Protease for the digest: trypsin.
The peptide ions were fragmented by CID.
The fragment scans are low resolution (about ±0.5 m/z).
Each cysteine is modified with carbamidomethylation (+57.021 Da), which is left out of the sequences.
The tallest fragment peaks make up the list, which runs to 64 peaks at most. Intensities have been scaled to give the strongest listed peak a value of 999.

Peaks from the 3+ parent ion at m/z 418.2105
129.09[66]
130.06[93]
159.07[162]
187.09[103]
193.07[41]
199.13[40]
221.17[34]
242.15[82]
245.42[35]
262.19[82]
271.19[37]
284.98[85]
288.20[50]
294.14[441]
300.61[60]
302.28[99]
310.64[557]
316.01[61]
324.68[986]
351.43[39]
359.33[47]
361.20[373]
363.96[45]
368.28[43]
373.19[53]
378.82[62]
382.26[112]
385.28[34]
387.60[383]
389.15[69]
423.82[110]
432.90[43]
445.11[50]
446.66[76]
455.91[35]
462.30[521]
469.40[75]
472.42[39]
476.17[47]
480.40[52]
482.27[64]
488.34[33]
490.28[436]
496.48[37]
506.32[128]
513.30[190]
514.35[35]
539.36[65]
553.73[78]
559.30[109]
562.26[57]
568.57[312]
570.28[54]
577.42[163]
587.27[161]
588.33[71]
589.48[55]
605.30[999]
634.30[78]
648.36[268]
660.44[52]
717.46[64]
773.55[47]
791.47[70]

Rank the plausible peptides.
KIGYWS[Formyl]EVDK, probability 0.90

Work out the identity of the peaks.
129.09: y1-H2O, 130.06: y1-NH3, 159.07: imm(W), 242.15: b2, 262.19: y2, 271.19: a3, 324.68: b5++, 361.20: y3, 382.26: b6++, 462.30: b4, 490.28: y4, 506.32: y8++, 587.27: y5-H2O, 588.33: y5-H2O iso1, 605.30: y5, 648.36: b5, 791.47: y6

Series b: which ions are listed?
b2, b4, b5 and b6.

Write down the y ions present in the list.
y2, y3, y4, y5, y6 and y8.